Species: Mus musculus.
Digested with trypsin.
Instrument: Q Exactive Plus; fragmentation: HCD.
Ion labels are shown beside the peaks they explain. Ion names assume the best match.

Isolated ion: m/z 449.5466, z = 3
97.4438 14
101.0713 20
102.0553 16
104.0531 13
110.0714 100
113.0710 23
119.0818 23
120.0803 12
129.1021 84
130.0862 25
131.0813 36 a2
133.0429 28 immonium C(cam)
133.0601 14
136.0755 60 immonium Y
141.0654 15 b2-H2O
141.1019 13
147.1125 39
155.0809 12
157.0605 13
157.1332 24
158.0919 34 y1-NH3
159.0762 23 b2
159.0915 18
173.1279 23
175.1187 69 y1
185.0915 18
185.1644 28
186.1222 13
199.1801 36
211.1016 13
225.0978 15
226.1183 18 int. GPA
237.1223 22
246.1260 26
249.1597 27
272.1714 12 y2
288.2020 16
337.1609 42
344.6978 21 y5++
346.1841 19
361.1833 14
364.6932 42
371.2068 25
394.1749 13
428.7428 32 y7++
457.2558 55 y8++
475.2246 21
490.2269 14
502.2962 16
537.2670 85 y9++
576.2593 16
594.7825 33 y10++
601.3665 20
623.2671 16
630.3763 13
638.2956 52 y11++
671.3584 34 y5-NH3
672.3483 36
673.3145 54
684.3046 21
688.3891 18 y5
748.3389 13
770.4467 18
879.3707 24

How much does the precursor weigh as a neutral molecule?
The value is 1345.618 Da, the product of (m/z − 1.00728) and 3.

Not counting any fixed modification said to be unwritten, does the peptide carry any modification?
Yes, the following: carbamidomethylation on C4.

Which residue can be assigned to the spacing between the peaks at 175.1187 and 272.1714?
The step is 97.0527; proline (P) has residue mass 97.0528 and matches it.

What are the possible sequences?
ASDC(+57.02)GPAPYRPR
Confidence: 99%